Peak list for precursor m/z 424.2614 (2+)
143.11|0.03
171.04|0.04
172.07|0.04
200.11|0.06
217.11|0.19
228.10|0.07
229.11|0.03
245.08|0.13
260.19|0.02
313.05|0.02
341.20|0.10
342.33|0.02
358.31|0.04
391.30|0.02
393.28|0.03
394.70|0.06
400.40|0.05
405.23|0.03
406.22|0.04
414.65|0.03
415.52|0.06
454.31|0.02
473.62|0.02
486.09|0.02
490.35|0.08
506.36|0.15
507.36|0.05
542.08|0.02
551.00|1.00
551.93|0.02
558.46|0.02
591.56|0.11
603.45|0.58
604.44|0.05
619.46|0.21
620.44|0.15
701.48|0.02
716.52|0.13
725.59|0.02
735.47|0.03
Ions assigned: 260.19 (y2), 391.30 (y3), 490.35 (y4), 603.45 (y5), 716.52 (y6), 245.08 (b2), 358.31 (b3), 701.48 (b6), 228.10 (b2-NH3), 341.20 (b3-NH3), 217.11 (a2), 604.44 (y5 13C)
Likeliest peptide: MLLVMIK - very strong, 99%
Formula: C39H74N8O8S2
Error: +1.3 ppm
Bonds covered: 6 of 6
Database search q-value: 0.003
Neutral mass: 846.508 Da

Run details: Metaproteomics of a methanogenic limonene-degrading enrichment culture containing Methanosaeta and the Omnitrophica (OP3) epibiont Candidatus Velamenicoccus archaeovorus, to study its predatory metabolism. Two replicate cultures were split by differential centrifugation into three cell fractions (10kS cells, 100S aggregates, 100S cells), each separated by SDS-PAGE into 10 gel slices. Sample conditions: run type: fraction series; organism: Methanosaeta and Candidatus Velamenicoccus archaeovorus (enrichment culture); material: cells; medium: methanogenic medium with limonene as carbon source; fraction: gel slice 10. Proteins were cut into peptides with trypsin. Acquisition: CID on LTQ Orbitrap Velos. Fragment masses are of low resolution, good to about 0.5 m/z.